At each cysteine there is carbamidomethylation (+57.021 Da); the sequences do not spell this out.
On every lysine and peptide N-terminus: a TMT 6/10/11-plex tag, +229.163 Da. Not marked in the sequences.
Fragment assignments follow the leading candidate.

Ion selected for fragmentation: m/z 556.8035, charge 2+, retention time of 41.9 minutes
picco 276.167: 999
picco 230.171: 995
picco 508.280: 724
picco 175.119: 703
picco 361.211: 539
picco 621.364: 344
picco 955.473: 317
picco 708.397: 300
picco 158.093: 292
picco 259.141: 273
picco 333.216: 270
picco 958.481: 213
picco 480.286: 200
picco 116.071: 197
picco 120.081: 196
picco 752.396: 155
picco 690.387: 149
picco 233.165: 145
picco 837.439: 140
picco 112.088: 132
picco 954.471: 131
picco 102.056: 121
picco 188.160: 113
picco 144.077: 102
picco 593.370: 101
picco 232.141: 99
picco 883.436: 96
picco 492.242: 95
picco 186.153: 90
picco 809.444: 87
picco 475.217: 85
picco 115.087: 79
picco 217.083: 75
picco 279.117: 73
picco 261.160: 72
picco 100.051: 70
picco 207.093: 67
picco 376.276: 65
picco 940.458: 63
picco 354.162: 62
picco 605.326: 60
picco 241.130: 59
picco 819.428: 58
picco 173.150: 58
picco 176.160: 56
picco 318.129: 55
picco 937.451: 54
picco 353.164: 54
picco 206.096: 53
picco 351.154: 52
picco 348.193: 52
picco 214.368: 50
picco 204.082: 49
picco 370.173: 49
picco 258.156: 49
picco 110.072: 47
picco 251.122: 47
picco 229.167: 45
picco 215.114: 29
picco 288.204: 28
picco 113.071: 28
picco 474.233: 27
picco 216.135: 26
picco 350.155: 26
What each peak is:
175.119 y1
276.167 y2
492.242 y4
605.326 y5
752.396 y6
361.211 b1
508.280 b2
621.364 b3
708.397 b4
837.439 b5
158.093 y1-NH3
258.156 y2-H2O
259.141 y2-NH3
474.233 y4-H2O
475.217 y4-NH3
690.387 b4-H2O
819.428 b5-H2O
333.216 a1
480.286 a2
593.370 a3
809.444 a5
217.083 int(SE)
233.165 int(FI-CO)
261.160 int(FI)
318.129 int(SET)
348.193 int(FIS)
102.056 imm E
112.088 imm R-NH3
120.081 imm F
230.171 tag ion
Likeliest peptide: MFISETR (almost certain)
Theoretical neutral mass: 1111.5899 Da
Precursor error: +2.3 ppm
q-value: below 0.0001
From protein: Titin (Ttn, A2ASS6)
Neutral mass: 1111.592 Da
Order not shown by the fragments: none

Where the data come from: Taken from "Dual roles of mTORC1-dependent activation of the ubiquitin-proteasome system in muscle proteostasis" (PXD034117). Sample organism: Mus musculus. Recorded for this sample: material: skeletal muscle. Proteins were subjected to digestion with trypsin. Run on Q Exactive HF.